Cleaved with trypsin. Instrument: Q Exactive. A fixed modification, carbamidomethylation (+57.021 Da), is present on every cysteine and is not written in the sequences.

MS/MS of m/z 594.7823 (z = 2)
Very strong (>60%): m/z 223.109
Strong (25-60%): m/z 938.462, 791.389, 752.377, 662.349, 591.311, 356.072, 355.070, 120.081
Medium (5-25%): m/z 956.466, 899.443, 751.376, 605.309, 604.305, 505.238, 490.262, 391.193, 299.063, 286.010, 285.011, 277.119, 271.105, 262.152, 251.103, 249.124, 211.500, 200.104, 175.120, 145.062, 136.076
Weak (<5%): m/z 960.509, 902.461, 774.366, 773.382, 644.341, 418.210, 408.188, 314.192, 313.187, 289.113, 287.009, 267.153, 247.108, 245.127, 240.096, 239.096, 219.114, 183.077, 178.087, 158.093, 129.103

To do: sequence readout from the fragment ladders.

The precursor ion (m/z 594.7823, charge 2+) has a neutral mass of 1187.550 Da.

y series, read from the C-terminus, starting from water plus a proton (19.018):
y1 175.120: +156.102 = R
y2 262.152: +87.032 = S
y3 391.193: +129.041 = E
y4 490.262: +99.069 = V
y5 591.311: +101.049 = T
y6 662.349: +71.038 = A
y7 791.389: +129.040 = E
y8 938.462: +147.073 = F
Between the last y ion and the whole peptide (MH+): 250.10 = a gap consistent with S + Y

Reading, N- to C-terminus: <gap 250.10>FEATVESR (unresolved stretches are given as masses).

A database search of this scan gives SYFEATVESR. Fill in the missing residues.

250.10 Da is SY, whose residues add up to 250.095.
Whole peptide: calculated 1187.546 Da, measured 1187.550.

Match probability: 99%
Marked peaks: a2 (223.109); y6 (662.349); immonium F (120.081); y8 (938.462); y7 (791.389); y5 (591.311); b2 (251.103); y2 (262.152); immonium Y (136.076); internal-FE (277.119); internal-FE-CO (249.124); y1 (175.120); y4 (490.262); y3 (391.193); y7-H2O (773.382); y6-H2O (644.341); y7-NH3 (774.366); y2-NH3 (245.127); y1-NH3 (158.093)